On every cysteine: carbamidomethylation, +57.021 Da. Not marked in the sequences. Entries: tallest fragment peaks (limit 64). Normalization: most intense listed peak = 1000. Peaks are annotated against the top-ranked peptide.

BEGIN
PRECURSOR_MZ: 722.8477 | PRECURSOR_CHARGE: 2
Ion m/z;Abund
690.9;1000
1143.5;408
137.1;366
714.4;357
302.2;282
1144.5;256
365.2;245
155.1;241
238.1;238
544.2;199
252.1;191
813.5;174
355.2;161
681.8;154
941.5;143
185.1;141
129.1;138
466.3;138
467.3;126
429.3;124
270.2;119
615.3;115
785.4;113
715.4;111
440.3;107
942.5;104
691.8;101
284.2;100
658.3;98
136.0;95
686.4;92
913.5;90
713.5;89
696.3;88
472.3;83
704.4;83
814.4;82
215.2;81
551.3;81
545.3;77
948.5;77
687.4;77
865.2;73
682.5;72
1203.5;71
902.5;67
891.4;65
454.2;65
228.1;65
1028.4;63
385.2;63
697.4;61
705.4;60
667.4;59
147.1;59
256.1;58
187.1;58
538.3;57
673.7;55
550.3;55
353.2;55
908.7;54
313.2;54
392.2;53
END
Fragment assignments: 1143.5 b(10), 137.1 y(1)-H2O, 302.2 y(2), 1144.5 b(10) M+1, 155.1 y(1), 544.2 b(4), 813.5 b(7), 941.5 b(8), 429.3 b(3), 615.3 b(5), 785.4 a(7), 942.5 b(8) M+1, 284.2 y(2)-H2O, 913.5 a(8), 696.3 b(6)-H2O, 814.4 b(7) M+1, 545.3 b(4) M+1, 1028.4 b(9)
Peptide call: R[+10.0083]FDDAVVQSDM[+15.9949]K[+8.0142]
Probability: 99%
PTMs: a heavy SILAC label on R1, oxidation on M11 and a heavy SILAC label on K12; Chemical formula: C47[13C]12H95N11[15N]6O22S; Monoisotopic mass: 1443.6783 Da; Precursor error: +1.8 ppm; Bonds covered: 8 of 11; Organism: Homo sapiens; Neutral mass: 1443.681 Da

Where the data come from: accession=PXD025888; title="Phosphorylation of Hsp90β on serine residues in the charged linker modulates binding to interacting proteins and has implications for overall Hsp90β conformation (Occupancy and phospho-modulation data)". Source organism: Homo sapiens. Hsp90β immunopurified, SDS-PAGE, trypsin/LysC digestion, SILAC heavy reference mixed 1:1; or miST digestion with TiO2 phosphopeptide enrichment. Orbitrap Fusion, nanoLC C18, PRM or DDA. Tandem mass spectra were obtained on Orbitrap Fusion. Expect fragment mass errors of up to 0.5 m/z.